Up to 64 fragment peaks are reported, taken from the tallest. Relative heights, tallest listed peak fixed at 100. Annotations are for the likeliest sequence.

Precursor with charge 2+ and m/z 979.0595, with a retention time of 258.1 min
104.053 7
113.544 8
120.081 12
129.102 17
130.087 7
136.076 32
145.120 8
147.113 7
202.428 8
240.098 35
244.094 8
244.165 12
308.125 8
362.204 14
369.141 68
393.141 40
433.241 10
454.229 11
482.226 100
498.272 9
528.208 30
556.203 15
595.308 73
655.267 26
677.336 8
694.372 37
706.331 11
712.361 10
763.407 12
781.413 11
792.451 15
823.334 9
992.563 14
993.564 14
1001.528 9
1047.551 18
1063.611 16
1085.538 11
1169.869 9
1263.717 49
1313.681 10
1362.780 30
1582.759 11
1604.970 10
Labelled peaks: 482.226 = b4 | 595.308 = b5 | 369.141 = b3 | 1263.717 = y12 | 694.372 = b6 | 240.098 = b2 | 1362.780 = y13 | 129.102 = y1-H2O | 1063.611 = y10 | 792.451 = y7 | 362.204 = y3 | 993.564 = y9 isotope | 992.563 = y9 | 763.407 = b7-H2O | 120.081 = Imm-F | 454.229 = a4 | 781.413 = b7 | 433.241 = y4 | 147.113 = y1 | 130.087 = y1-NH3
Peptide: [Gln->pyro-Glu]-QQELLVSLATVIFVASQK
Estimated confidence: 0.99
Chemical formula: C90H149N21O27
Calculated mass: 1956.0932 Da
Precursor error: +5.8 ppm
Explained intensity: 63%
Cleavages seen: 12 of 17
Protein: Integrator complex subunit 7 (INTS7, Q9NVH2)
Residues: 486-503

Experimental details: The specimen is from Homo sapiens. Conditions of this sample: material: cell line; strain: TOV112D. Peptides were generated by digestion with trypsin. The fragmentation method was HCD.